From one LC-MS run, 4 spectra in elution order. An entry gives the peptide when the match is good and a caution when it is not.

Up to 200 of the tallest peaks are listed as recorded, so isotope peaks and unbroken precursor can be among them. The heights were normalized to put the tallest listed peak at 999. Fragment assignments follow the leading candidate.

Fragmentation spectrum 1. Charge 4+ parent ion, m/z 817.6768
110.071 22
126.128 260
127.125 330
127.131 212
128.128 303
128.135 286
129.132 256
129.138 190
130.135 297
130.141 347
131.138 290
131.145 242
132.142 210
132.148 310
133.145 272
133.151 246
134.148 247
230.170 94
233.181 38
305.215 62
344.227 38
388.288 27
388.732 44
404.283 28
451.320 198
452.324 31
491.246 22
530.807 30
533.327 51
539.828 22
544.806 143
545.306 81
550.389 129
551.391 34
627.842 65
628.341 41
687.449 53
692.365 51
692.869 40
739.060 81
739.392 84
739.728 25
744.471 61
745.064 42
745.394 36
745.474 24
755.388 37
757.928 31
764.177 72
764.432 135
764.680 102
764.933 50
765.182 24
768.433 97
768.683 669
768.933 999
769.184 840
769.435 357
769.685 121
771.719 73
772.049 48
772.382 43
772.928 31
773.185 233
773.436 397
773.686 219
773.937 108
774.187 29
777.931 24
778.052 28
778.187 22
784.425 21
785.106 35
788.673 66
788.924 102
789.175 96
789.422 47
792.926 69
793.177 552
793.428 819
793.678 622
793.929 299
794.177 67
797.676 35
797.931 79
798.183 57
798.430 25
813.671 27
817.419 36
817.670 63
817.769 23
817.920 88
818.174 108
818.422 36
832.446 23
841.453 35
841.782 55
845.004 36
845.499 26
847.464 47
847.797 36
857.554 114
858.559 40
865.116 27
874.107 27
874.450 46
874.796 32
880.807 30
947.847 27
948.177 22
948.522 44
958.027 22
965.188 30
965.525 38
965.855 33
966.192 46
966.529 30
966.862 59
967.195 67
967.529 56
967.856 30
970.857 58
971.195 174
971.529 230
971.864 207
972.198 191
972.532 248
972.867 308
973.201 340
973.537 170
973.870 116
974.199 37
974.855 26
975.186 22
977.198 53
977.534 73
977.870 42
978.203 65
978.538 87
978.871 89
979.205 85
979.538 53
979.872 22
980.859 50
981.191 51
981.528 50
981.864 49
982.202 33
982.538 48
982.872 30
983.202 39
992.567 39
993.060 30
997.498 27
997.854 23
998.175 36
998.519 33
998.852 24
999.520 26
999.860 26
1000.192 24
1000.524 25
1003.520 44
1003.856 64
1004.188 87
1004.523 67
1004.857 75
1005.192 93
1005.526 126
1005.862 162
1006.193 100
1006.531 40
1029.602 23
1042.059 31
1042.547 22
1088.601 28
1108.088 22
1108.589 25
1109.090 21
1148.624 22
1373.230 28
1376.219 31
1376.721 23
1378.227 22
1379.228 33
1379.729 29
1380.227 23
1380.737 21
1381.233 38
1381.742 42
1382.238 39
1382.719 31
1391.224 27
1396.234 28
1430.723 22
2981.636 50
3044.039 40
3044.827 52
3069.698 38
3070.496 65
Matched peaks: 793.428 parent-H3PO4++++ iso1, 793.678 parent-H3PO4++++ iso2, 793.177 parent-H3PO4++++, 130.141 reporter ion, 127.125 reporter ion, 132.148 reporter ion, 128.128 reporter ion, 793.929 parent-H3PO4++++ iso3, 130.135 reporter ion, 131.138 reporter ion, 128.135 reporter ion, 133.145 reporter ion, 126.128 reporter ion, 129.132 reporter ion, 134.148 reporter ion, 133.151 reporter ion, 131.145 reporter ion, 127.131 reporter ion, 132.142 reporter ion, 451.320 y1, 129.138 reporter ion, 544.806 b7++, 550.389 y2, 857.554 y5, 818.174 parent++++ iso2, 817.920 parent++++ iso1, 545.306 b7++ iso1, 627.842 b9-H3PO4++, 817.670 parent++++, 305.215 tag ion, 744.471 y4, 687.449 y3, 533.327 b2, 692.365 b10-H3PO4++, 388.732 b4++, 628.341 b9-H3PO4++ iso1, 692.869 b10-H3PO4++ iso1, 858.559 y5 iso1, 344.227 y3++, 845.004 y11-H3PO4++, 818.422 parent++++ iso3, 551.391 y2 iso1, 452.324 y1 iso1, 1088.601 b7, 404.283 b1, 845.499 y11-H3PO4++ iso1, 745.474 y4 iso1, 1029.602 y7, 110.071 imm. H
Peptide: [TMTpro]-VESRPTNPS[Phospho]EGS[Phospho]K[TMTpro]TGDLGHVK[TMTpro] (confidence 65%) / [TMTpro]-VESRPTNPS[Phospho]EGSK[TMTpro]T[Phospho]GDLGHVK[TMTpro] (confidence 35%)
The peaks do not settle the modification site.

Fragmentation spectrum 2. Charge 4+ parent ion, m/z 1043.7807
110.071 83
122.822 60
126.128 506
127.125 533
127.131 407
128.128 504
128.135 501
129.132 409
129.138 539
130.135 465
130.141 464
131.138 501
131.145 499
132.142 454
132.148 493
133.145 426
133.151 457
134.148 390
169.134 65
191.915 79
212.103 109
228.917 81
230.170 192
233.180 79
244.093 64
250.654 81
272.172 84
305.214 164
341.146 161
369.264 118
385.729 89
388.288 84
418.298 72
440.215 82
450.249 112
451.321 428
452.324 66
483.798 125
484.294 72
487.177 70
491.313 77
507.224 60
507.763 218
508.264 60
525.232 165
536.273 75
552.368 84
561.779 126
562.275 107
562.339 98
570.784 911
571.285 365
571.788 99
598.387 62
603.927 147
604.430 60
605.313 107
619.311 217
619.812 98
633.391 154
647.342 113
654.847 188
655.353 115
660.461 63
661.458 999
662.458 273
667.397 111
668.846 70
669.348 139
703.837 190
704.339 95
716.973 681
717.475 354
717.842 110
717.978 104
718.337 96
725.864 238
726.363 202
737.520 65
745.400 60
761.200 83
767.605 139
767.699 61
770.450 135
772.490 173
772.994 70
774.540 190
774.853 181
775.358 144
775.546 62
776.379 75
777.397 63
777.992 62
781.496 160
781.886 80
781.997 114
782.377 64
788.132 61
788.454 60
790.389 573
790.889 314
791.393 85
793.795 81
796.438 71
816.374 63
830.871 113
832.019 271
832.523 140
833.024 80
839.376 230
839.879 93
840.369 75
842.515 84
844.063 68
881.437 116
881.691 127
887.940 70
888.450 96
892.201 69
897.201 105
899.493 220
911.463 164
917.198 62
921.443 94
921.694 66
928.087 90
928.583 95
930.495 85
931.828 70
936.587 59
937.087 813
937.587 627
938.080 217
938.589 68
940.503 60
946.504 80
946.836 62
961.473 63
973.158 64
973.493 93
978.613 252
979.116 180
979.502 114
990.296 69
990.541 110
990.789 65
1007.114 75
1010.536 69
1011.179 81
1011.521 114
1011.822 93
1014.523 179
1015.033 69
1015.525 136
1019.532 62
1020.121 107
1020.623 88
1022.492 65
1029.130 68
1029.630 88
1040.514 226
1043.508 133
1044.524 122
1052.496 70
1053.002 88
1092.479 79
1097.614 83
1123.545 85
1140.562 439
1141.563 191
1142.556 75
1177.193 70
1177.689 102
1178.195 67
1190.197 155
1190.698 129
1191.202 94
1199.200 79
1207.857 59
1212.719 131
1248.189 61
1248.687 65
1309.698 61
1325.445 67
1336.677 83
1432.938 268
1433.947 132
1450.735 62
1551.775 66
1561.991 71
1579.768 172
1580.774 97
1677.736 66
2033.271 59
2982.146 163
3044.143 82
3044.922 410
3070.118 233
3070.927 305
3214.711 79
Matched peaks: 661.458 y3, 570.784 b8-H3PO4++, 937.087 y11++, 716.973 y7++, 937.587 y11++ iso1, 790.389 b12-H3PO4++, 129.138 reporter ion, 127.125 reporter ion, 126.128 reporter ion, 128.128 reporter ion, 128.135 reporter ion, 131.138 reporter ion, 131.145 reporter ion, 132.148 reporter ion, 130.135 reporter ion, 130.141 reporter ion, 133.151 reporter ion, 132.142 reporter ion, 1140.562 b8-H3PO4, 451.321 y1, 133.145 reporter ion, 129.132 reporter ion, 127.131 reporter ion, 134.148 reporter ion, 571.285 b8-H3PO4++ iso1, 717.475 y7++ iso1, 790.889 b12-H3PO4++ iso1, 662.458 y3 iso1, 832.019 y9++, 1432.938 y7, 978.613 y12-H3PO4++, 725.864 b11-H3PO4++, 839.376 b12++, 899.493 b5, 507.763 b6++, 619.311 b9-H3PO4++, 726.363 b11-H3PO4++ iso1, 1141.563 b8-H3PO4 iso1, 774.540 y4, 774.853 b11++, 979.116 y12-H3PO4++ iso1, 1014.523 b6, 772.490 y8-H2O++, 1579.768 b12-H3PO4, 305.214 tag ion, 341.146 internal NEP, 781.496 y8++, 633.391 b3, 603.927 y5++, 775.358 b11++ iso1, 832.523 y9++ iso1, 1015.525 b6 iso1, 770.450 b4, 1433.947 y7 iso1, 781.997 y8++ iso1, 830.871 b12-NH3++, 450.249 b5++, 212.103 internal PN, 717.978 y7++ iso2, 571.788 b8-H3PO4++ iso2, 619.812 b9-H3PO4++ iso1, 1580.774 b12-H3PO4 iso1, 928.583 y11-H2O++ iso1, 839.879 b12++ iso1, 928.087 y11-H2O++, 385.729 b4++, 1029.630 y13-H3PO4++ iso1, 791.393 b12-H3PO4++ iso2, 110.071 imm. H, 1336.677 b10-H3PO4, 440.215 internal PVNE, 946.504 y19+++, 833.024 y9++ iso2, 1199.200 y16-H3PO4++, 536.273 b7++, 418.298 b1, 1561.991 y8, 668.846 b10-H3PO4++, 772.994 y8-H2O++ iso1, 1029.130 y13-H3PO4++, 452.324 y1 iso1, 1677.736 b12, 1248.687 y16++ iso1, 244.093 internal NE, 775.546 y4 iso1, 1450.735 b11-H3PO4, 946.836 y19+++ iso1, 1248.189 y16++, 604.430 y5++ iso1, 508.264 b6++ iso1
Peptide: [TMTpro]-ITNHEDGS[Phospho]PVNEPNETT[Phospho]PLTEPEK[TMTpro]LPLK[TMTpro] (confidence 95%) / [TMTpro]-ITNHEDGS[Phospho]PVNEPNET[Phospho]TPLTEPEK[TMTpro]LPLK[TMTpro] (confidence 5%)
The peaks do not settle the modification site.

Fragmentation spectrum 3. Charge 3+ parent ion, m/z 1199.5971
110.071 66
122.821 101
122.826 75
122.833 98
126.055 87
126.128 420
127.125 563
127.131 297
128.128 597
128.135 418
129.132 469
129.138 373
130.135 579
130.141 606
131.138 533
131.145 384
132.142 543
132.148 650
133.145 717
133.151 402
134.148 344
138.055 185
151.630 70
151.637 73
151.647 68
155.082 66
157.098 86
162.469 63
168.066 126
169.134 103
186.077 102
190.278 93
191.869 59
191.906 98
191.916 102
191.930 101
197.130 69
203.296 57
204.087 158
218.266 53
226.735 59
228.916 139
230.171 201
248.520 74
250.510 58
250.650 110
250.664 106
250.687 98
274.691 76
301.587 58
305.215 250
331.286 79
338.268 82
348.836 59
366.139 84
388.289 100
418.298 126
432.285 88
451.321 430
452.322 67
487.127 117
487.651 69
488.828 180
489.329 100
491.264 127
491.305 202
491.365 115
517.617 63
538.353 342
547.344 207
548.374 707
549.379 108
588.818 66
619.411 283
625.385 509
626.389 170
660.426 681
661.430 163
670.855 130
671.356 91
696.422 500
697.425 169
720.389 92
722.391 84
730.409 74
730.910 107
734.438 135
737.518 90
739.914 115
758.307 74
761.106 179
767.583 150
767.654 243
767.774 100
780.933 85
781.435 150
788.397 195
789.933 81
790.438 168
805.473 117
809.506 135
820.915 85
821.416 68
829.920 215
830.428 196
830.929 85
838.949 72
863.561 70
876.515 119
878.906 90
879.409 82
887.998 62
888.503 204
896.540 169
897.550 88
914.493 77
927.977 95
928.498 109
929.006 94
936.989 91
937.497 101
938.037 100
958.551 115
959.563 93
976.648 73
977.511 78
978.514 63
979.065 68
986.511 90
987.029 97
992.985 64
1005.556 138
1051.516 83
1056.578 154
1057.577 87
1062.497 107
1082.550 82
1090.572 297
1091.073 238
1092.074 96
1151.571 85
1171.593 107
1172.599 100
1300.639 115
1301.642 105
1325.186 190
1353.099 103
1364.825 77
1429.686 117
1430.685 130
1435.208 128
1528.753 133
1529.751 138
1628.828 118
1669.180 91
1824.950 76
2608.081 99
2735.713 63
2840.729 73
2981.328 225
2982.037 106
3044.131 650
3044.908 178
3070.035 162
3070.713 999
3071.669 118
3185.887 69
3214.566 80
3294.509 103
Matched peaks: 133.145 reporter ion, 132.148 reporter ion, 130.141 reporter ion, 128.128 reporter ion, 130.135 reporter ion, 127.125 reporter ion, 132.142 reporter ion, 131.138 reporter ion, 625.385 y3, 696.422 y4, 129.132 reporter ion, 451.321 y1, 126.128 reporter ion, 128.135 reporter ion, 133.151 reporter ion, 131.145 reporter ion, 129.138 reporter ion, 134.148 reporter ion, 538.353 y2, 127.131 reporter ion, 305.215 tag ion, 788.397 b9-NH3++, 488.828 b4-H3PO4++, 626.389 y3 iso1, 697.425 y4 iso1, 896.540 y6, 1056.578 y7, 1529.751 y11 iso1, 809.506 y5, 1528.753 y11, 1430.685 y10 iso1, 1429.686 y10, 1300.639 y9, 1171.593 y8, 1301.642 y9 iso1, 1172.599 y8 iso1, 489.329 b4-H3PO4++ iso1, 737.518 b1, 878.906 b10-NH3++, 432.285 b3-H3PO4++, 897.550 y6 iso1, 1057.577 y7 iso1, 879.409 b10-NH3++ iso1, 976.648 b4-H3PO4, 863.561 b3-H3PO4, 452.322 y1 iso1
Peptide: [TMTpro]-K[TMTpro]GS[Phospho]ISSTQDT[Phospho]PVVVEEDC[Carbamidomethyl]SLASSK[TMTpro] (confidence 45%) / [TMTpro]-K[TMTpro]GS[Phospho]ISS[Phospho]TQDTPVVVEEDC[Carbamidomethyl]SLASSK[TMTpro] (confidence 20%) / [TMTpro]-K[TMTpro]GS[Phospho]IS[Phospho]STQDTPVVVEEDC[Carbamidomethyl]SLASSK[TMTpro] (confidence 20%) / [TMTpro]-K[TMTpro]GS[Phospho]ISST[Phospho]QDTPVVVEEDC[Carbamidomethyl]SLASSK[TMTpro] (confidence 10%)
The peaks do not settle the modification site.

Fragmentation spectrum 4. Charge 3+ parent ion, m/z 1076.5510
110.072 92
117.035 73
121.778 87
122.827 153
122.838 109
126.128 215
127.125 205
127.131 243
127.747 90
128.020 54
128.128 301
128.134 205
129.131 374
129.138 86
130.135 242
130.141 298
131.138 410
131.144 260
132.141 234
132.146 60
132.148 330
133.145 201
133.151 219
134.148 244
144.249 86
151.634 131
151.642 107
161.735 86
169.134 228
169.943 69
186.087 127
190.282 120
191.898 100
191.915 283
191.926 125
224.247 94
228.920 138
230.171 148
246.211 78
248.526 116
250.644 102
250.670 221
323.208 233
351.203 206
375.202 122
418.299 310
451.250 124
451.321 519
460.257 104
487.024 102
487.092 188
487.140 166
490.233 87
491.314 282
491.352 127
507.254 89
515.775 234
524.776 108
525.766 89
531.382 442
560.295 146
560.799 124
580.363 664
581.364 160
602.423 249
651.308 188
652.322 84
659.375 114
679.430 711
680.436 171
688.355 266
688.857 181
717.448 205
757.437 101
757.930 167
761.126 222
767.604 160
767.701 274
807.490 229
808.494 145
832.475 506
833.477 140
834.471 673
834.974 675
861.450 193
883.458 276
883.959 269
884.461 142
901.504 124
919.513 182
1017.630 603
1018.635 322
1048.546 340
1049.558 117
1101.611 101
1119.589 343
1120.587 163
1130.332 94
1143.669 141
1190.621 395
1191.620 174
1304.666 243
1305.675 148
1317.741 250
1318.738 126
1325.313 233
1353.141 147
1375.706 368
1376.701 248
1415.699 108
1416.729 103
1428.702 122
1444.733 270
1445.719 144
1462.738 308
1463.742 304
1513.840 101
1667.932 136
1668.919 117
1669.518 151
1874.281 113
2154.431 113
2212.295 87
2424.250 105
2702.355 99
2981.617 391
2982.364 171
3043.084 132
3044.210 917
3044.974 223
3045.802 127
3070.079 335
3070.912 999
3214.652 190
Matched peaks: 679.430 y3, 834.974 y14-H3PO4++ iso1, 834.471 y14-H3PO4++, 580.363 y2, 1017.630 y6, 451.321 y1, 832.475 b5, 531.382 b2, 131.138 reporter ion, 1190.621 b9, 129.131 reporter ion, 1375.706 b11, 1119.589 b8, 1048.546 b7, 132.148 reporter ion, 1018.635 y6 iso1, 418.299 b1, 1462.738 b12, 1463.742 b12 iso1, 128.128 reporter ion, 130.141 reporter ion, 883.458 y14++, 1444.733 b12-H2O, 883.959 y14++ iso1, 131.144 reporter ion, 1317.741 y10-H3PO4, 602.423 b3, 1376.701 b11 iso1, 134.148 reporter ion, 1304.666 b10, 127.131 reporter ion, 130.135 reporter ion, 132.141 reporter ion, 807.490 y4, 133.151 reporter ion, 126.128 reporter ion, 351.203 internal PGPV, 717.448 b4, 128.134 reporter ion, 127.125 reporter ion, 133.145 reporter ion, 919.513 b6, 1191.620 b9 iso1, 680.436 y3 iso1, 1120.587 b8 iso1, 581.364 y2 iso1, 1305.675 b10 iso1, 808.494 y4 iso1, 1445.719 b12-NH3, 884.461 y14++ iso2, 1143.669 y8-H3PO4, 833.477 b5 iso1, 1667.932 y14-H3PO4, 186.087 internal AN, 1318.738 y10-H3PO4 iso1, 901.504 b6-H2O, 1049.558 b7 iso1, 659.375 y10-H3PO4++, 757.437 y12-H3PO4++, 129.138 reporter ion, 132.146 reporter ion
Peptide: [TMTpro]-IIADDSEAANASPGPVSSGS[Phospho]PLQVEK[TMTpro] (confidence 90%)

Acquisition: Species sampled: Mus musculus. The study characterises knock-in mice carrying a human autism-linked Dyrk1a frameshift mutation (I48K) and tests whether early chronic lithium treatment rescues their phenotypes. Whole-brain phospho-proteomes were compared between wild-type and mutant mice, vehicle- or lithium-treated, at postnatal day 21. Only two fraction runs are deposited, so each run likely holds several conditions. The proteins were cleaved with trypsin. Precursors were fragmented using HCD; instrument: Orbitrap Fusion.